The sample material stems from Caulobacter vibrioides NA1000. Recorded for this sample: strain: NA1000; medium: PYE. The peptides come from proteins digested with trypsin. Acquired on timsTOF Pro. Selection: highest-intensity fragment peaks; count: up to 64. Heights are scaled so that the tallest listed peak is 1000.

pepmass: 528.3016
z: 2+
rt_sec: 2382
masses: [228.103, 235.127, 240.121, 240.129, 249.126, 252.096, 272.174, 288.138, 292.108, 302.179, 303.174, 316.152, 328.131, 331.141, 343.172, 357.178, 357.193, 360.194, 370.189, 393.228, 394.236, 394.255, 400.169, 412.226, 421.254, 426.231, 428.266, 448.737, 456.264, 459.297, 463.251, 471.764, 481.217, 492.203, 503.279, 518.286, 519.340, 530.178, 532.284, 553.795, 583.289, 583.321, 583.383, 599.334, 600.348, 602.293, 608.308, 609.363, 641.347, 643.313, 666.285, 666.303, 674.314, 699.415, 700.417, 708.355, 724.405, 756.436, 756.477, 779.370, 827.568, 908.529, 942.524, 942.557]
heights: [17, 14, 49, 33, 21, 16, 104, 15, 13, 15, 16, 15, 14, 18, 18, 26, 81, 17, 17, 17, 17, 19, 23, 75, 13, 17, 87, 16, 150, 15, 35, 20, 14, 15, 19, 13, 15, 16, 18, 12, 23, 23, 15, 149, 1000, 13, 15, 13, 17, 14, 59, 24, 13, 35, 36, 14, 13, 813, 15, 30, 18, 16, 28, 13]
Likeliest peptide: LWGVPSLQR
Est. probability: 99%
Calculated mass: 1054.5924 Da
Precursor error: -3.5 ppm
Share of listed intensity explained: 67%
Bond coverage: 5 of 8
From protein: Gluconate kinase (CCNA_00968, A0A0H3C6T3)
Residues: 368-376
Species: Caulobacter vibrioides
Precursor neutral mass: 1054.589 Da
Order not shown by the fragments: P5-L7, Q8-R9
Peak assignments: 272.174 is a2, 303.174 is y2, 357.193 is b3, 428.266 is a4, 456.264 is b4, 463.251 is y8-17(2+), 471.764 is y8(2+), 583.321 is y5-17, 600.348 is y5, 699.415 is y6, 756.436 is y7, 942.524 is y8